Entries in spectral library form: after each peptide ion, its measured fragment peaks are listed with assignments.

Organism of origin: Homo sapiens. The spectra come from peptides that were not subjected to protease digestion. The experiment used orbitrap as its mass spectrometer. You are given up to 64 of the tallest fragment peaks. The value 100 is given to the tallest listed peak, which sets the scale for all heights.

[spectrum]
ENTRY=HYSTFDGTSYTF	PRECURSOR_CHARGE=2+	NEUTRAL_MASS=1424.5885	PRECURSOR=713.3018
mz | Int. [%] | Annotation
---: | ---: | ---:
1131.480 | 4 | 
996.404 | 7 | b9
978.394 | 18 | b9-H2O
960.384 | 13 | 
941.389 | 8 | 
909.373 | 5 | b8
891.362 | 11 | b8-H2O
873.364 | 3 | 
863.369 | 3 | 
808.325 | 7 | b7
751.304 | 15 | b6
733.295 | 4 | b6-H2O
696.407 | 3 | 
636.277 | 8 | b5
618.269 | 4 | 
608.285 | 3 | a5
600.343 | 6 | 
517.242 | 3 | 
499.302 | 7 | 
490.729 | 3 | 
489.700 | 3 | b9-H2O²⁺
489.209 | 7 | b4
481.724 | 3 | 
455.218 | 3 | 
454.277 | 3 | 
447.213 | 3 | 
419.172 | 4 | 
388.162 | 5 | b3
371.239 | 4 | 
340.141 | 4 | 
334.141 | 4 | 
317.175 | 8 | 
309.155 | 3 | 
301.130 | 27 | b2
298.201 | 10 | 
285.181 | 3 | 
273.135 | 20 | a2
267.134 | 18 | y2
265.164 | 10 | 
265.119 | 7 | int(YT)
259.123 | 4 | 
251.103 | 4 | int(YS)
249.124 | 5 | y2-H2O
237.124 | 10 | int(YT-CO)
226.119 | 4 | 
223.108 | 8 | int(YS-CO)
221.129 | 4 | 
216.123 | 13 | 
211.144 | 3 | 
192.102 | 4 | 
185.092 | 3 | 
183.149 | 5 | 
173.128 | 3 | 
166.086 | 26 | y1
136.076 | 100 | imm. Y
132.102 | 4 | 
130.050 | 3 | 
129.102 | 49 | 
123.117 | 3 | 
120.081 | 49 | imm. F
119.049 | 3 | 
115.087 | 4 | 
111.044 | 4 | 
110.071 | 48 | imm. H
Posterior probability: 0.99

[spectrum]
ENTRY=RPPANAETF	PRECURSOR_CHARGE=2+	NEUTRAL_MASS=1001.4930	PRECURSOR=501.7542
mz | Int. [%] | Annotation
---: | ---: | ---:
1002.548 | 24 | 
874.477 | 15 | 
837.422 | 19 | b8
828.436 | 6 | 
819.410 | 8 | b8-H2O
809.425 | 34 | a8
801.397 | 7 | 
793.394 | 8 | 
777.427 | 30 | 
773.431 | 10 | 
736.373 | 100 | b7
719.347 | 11 | b7-NH3
708.378 | 91 | a7
698.935 | 5 | 
691.355 | 20 | 
681.370 | 14 | 
654.248 | 12 | 
607.330 | 44 | b6
579.337 | 47 | a6
558.265 | 8 | 
536.294 | 31 | b5
505.876 | 5 | 
458.261 | 7 | 
435.746 | 8 | 
428.243 | 30 | 
422.250 | 9 | b4
412.254 | 5 | 
405.155 | 13 | 
396.212 | 4 | 
394.255 | 6 | a4
379.204 | 5 | 
304.169 | 13 | b6²⁺
281.659 | 9 | 
267.134 | 27 | y2
254.162 | 15 | b2
249.124 | 7 | y2-H2O
237.135 | 5 | b2-NH3
229.155 | 5 | 
227.030 | 13 | 
221.129 | 6 | 
205.097 | 6 | 
202.085 | 8 | 
195.113 | 7 | 
188.071 | 15 | 
185.092 | 11 | 
181.097 | 4 | 
175.119 | 6 | 
173.129 | 7 | 
166.086 | 68 | y1
162.113 | 5 | 
159.091 | 7 | 
157.108 | 8 | 
155.082 | 7 | 
150.058 | 13 | 
136.076 | 10 | 
133.086 | 26 | 
133.032 | 5 | 
132.102 | 7 | 
130.050 | 4 | 
129.102 | 26 | 
120.081 | 73 | imm. F
114.091 | 4 | 
112.087 | 12 | imm. R-NH3
110.071 | 12 | 
Posterior probability: 0.99